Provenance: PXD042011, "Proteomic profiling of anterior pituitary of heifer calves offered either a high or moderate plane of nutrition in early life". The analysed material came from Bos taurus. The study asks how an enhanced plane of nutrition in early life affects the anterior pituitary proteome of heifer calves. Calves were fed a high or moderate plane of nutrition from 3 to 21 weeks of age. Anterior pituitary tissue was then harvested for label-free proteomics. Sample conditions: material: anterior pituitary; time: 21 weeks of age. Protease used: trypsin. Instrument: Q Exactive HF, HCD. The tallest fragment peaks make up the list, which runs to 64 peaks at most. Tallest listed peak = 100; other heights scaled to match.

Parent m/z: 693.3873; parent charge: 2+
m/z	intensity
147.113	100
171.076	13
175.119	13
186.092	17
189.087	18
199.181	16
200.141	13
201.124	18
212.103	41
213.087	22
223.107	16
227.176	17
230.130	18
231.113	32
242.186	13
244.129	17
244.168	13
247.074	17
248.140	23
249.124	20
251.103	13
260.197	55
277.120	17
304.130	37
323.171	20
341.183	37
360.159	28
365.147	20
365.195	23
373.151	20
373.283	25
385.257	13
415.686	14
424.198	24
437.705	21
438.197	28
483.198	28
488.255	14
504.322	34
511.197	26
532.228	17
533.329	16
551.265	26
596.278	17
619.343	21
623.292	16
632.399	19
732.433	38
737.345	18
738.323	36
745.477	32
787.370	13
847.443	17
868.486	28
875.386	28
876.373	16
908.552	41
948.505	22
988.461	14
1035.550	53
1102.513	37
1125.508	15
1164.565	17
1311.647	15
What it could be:
1) YSNLYLVATTLK: 99%
Modified residues: none; Molecular formula: C65H104N14O19; Precursor error: -0.1 ppm; Cleavages seen: 8 of 11; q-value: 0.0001; From protein: AP-1 complex subunit mu-2 (AP1M2, Q3SYW1); Organism: Bos taurus; Residues whose order the peaks leave open: Y1-S2, A8-T10
Explained peaks:
147.113	100	y1+
171.076	13	?
175.119	13	?
186.092	17	?
189.087	18	?
199.181	16	?
200.141	13	?
201.124	18	?
212.103	41	?
213.087	22	?
223.107	16	a2+
227.176	17	?
230.130	18	?
231.113	32	?
242.186	13	y2-H2O+
244.129	17	?
244.168	13	?
247.074	17	?
248.140	23	?
249.124	20	?
251.103	13	b2+
260.197	55	y2+
277.120	17	?
304.130	37	?
323.171	20	?
341.183	37	?
360.159	28	?
365.147	20	b3+
365.195	23	?
373.151	20	?
373.283	25	?
385.257	13	?
415.686	14	?
424.198	24	?
437.705	21	?
438.197	28	?
483.198	28	?
488.255	14	?
504.322	34	?
511.197	26	?
532.228	17	?
533.329	16	y5+
551.265	26	?
596.278	17	?
619.343	21	?
623.292	16	?
632.399	19	y6+
732.433	38	?
737.345	18	b6-NH3+
738.323	36	?
745.477	32	y7+
787.370	13	?
847.443	17	?
868.486	28	?
875.386	28	?
876.373	16	?
908.552	41	y8+
948.505	22	?
988.461	14	?
1035.550	53	?
1102.513	37	?
1125.508	15	?
1164.565	17	?
1311.647	15	?